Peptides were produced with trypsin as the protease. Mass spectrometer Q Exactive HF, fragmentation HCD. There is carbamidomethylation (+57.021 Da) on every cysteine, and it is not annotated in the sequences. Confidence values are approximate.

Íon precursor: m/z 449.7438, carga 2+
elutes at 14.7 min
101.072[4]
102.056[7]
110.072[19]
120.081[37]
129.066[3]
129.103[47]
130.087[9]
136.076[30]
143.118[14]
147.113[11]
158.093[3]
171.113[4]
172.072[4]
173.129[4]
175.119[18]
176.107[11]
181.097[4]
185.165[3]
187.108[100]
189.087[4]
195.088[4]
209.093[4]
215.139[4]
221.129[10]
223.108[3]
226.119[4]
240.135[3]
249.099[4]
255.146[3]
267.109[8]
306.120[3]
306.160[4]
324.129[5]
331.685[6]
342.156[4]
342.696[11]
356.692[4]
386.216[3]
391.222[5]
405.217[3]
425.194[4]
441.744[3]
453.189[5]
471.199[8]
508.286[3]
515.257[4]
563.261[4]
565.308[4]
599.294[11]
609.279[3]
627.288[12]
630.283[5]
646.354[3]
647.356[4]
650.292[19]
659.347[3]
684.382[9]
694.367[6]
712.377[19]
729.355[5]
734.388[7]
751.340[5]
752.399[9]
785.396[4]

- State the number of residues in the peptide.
  The peptide is 8 residues long.

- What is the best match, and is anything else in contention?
  1. LKEHGFPA (95%)

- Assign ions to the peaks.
  102.056 -> imm(E), 110.072 -> imm(H), 120.081 -> imm(F), 187.108 -> y2, 306.120 -> internal EHG-18, 324.129 -> internal EHG, 342.156 -> internal HGF, 356.692 -> b6^2, 405.217 -> b7^2, 471.199 -> internal EHGF, 508.286 -> b4, 565.308 -> b5, 684.382 -> a6, 694.367 -> b6-18, 712.377 -> b6, 785.396 -> y7

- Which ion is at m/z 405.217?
  m/z 405.217 represents b7^2, namely the first 7 residues (LKEHGFP), charge 2+.

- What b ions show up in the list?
  b4, b5, b6 and b7.

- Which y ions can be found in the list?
  y2 and y7.